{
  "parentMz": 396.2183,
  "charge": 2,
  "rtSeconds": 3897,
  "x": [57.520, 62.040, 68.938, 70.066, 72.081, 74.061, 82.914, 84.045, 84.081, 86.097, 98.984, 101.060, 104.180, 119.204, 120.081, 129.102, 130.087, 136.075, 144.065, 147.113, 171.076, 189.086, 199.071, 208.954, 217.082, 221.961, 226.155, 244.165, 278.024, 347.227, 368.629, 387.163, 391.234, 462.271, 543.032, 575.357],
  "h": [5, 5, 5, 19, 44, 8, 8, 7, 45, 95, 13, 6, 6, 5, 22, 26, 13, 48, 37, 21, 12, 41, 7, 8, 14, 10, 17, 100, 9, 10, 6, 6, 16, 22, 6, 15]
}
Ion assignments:
70.07 imm(P)
74.06 imm(T)
84.08 imm(K-NH3)
86.10 imm(L/I)
120.08 imm(F)
129.10 y_1-H2O
130.09 y_1-NH3
147.11 y_1
189.09 a_2
199.07 b_2-H2O
217.08 b_2
226.16 y_2-H2O
244.17 y_2
391.23 y_3
462.27 y_4
575.36 y_5
Best hit: DTIAFPK
Estimated confidence: firm
Calculated monoisotopic mass: 790.4225 Da | Intensity explained: 65% | Bond coverage: 5 of 6 | Source protein: Aspartate--tRNA(Asp/Asn) ligase (aspS, A0ABM5LZS3) | Location: 553-559 | Species: Bacillus atrophaeus | Neutral mass: 790.422 Da | Stretches of unproven order: D1-T2

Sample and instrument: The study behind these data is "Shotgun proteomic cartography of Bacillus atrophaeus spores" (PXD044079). The analysed material came from Bacillus atrophaeus ATCC 9372. Sample conditions: strain: ATCC 9372; material: spores; extract: SDS-PAGE single band, trypsin digest. Digested with trypsin. Measured on Q Exactive HF.